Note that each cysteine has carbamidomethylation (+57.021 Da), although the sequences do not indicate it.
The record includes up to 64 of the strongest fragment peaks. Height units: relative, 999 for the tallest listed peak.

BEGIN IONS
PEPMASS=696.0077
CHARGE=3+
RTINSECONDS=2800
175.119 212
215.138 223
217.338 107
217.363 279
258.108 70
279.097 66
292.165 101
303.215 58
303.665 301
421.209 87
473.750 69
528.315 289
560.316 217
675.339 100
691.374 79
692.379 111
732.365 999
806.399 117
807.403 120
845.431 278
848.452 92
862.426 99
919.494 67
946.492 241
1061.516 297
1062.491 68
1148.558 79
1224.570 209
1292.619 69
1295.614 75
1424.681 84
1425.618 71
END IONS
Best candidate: YKEIQEAYDTLGDEQKR
Probability correct: 99%
Not ruled out: none close
Mass error: -0.1 ppm | Intensity explained: 65% | Organism: Streptococcus mutans | Precursor neutral mass: 2085.001 Da | Order not fixed by the main ion series: Y1-K2, I4-Q5, E14-Q15
Peak labels: y1 at 175.12, int(TL) at 215.14, int(QE) at 258.11, int(YD) at 279.10, b2 at 292.17, y2 at 303.22, b3 at 421.21, y8^2+ at 473.75, y4 at 560.32, y5 at 675.34, y6 at 732.37, y7 at 845.43, b7 at 862.43, y8 at 946.49, y9 at 1061.52, y10 at 1224.57, y11 at 1295.61, y12 at 1424.68

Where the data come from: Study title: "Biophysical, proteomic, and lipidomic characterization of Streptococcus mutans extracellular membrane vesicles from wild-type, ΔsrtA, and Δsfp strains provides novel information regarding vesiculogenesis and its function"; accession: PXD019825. Sample species: Streptococcus mutans serotype C. Conditions of this sample: material: cytoplasmic membrane; medium: Terleckyj defined medium; genotype: wild type. The peptides come from proteins digested with trypsin. Measured on Q Exactive HF.